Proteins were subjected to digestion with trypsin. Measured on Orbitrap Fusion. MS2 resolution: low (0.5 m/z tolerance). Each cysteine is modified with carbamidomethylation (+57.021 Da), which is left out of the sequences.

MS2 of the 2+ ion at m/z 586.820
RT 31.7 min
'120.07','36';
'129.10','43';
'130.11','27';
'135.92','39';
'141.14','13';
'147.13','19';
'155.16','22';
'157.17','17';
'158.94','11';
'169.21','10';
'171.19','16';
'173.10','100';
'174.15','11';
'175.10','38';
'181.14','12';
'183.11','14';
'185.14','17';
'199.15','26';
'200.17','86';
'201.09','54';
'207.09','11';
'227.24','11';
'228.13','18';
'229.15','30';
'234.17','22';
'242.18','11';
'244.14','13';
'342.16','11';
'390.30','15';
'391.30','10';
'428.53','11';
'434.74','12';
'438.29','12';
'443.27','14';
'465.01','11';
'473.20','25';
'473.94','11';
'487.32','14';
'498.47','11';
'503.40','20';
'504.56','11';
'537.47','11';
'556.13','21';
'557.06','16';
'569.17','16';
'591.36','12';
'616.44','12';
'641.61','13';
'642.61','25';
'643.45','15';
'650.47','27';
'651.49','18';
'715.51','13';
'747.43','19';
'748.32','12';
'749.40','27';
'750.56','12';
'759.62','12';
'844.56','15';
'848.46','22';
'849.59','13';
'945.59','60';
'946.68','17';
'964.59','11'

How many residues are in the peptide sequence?
10 amino acid residues.

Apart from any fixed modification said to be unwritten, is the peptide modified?
None to report.

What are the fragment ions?
y1-H2O (129.10), y1 (147.13), a2 (200.17), b2 (228.13), y3 (390.30), y4 (503.40), y5 (616.44), y6 (747.43), y6 isotope (748.32), y7 (848.46), y7 isotope (849.59), y8 (945.59), y8 isotope (946.68)

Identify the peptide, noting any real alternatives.
NIPTMLINEK
Assignment confidence: 99%

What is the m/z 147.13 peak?
It is y1 at m/z 147.13: the last residue (K), charge 1+.

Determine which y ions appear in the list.
y1, y3, y4, y5, y6, y7 and y8.

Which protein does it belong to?
Thiol:disulfide interchange protein DsbA (dsbA, P57505), residues 169 to 178.